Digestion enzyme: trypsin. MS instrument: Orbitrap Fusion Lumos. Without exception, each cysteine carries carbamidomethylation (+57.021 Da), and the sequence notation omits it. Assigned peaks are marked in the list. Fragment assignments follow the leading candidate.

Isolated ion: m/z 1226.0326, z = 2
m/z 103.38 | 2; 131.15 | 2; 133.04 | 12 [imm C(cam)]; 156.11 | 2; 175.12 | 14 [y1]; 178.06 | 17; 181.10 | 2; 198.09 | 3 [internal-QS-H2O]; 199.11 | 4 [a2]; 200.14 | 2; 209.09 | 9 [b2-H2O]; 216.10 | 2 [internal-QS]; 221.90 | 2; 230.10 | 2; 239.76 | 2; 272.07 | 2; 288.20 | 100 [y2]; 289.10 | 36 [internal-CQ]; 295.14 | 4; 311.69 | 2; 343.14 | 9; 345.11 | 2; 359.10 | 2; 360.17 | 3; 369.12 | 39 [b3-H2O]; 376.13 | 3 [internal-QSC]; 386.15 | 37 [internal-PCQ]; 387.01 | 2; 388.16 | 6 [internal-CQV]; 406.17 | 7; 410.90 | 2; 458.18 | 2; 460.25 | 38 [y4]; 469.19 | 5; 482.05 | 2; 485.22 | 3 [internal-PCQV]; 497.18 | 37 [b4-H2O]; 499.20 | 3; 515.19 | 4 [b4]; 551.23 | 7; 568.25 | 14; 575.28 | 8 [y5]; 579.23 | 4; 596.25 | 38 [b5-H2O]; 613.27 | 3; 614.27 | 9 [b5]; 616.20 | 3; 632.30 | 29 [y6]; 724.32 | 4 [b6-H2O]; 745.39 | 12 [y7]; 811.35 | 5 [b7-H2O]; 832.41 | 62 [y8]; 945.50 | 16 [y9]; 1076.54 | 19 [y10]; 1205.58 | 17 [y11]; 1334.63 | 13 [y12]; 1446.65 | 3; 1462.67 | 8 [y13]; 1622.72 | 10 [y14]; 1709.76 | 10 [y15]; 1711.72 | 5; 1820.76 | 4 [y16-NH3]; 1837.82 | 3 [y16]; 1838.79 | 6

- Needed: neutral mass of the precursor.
  From (m/z − 1.00728) × 2 we get 2450.051 Da.

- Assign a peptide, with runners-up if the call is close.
  EPCQVQSCQEEMISLGDGDIR 0.99

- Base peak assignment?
  m/z 288.20 is y2: the last 2 residues (IR), charge 1+.

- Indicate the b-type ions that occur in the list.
  b4 and b5.